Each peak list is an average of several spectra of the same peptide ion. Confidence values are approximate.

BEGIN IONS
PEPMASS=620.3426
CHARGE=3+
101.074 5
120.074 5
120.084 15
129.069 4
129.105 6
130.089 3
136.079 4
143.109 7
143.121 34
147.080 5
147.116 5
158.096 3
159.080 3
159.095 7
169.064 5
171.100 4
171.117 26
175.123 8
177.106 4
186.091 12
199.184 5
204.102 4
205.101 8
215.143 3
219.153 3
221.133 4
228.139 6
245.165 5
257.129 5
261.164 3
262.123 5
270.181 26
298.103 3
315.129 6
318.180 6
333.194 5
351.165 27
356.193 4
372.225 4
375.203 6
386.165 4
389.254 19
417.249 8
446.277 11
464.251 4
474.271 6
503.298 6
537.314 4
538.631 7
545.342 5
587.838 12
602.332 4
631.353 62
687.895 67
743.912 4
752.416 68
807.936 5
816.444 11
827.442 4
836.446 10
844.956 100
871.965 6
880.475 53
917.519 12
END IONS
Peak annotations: {"545.34": "y5", "917.52": "y8", "537.31": "y9++", "587.84": "y10++", "631.35": "y11++", "687.90": "y12++", "752.42": "y13++", "816.44": "y14++", "844.96": "y15++", "880.48": "y16++", "356.19": "b4", "807.94": "y14-NH3++", "836.45": "y15-NH3++", "871.97": "y16-NH3++", "129.07": "int AG", "158.10": "int GQ-CO", "159.08": "int TG", "186.09": "int GQ", "257.13": "int AGQ", "315.13": "int GQE", "386.17": "int AGQE", "101.07": "imm Q"}
Assignment: VAGQEISTRPFQLVTGR (99%)
Molecular formula: C81H135N25O25
Theoretical neutral mass: 1858.0061 Da
Intensity explained: 58%

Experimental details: Material from Escherichia coli was analysed. The technique used to fragment the peptides was HCD.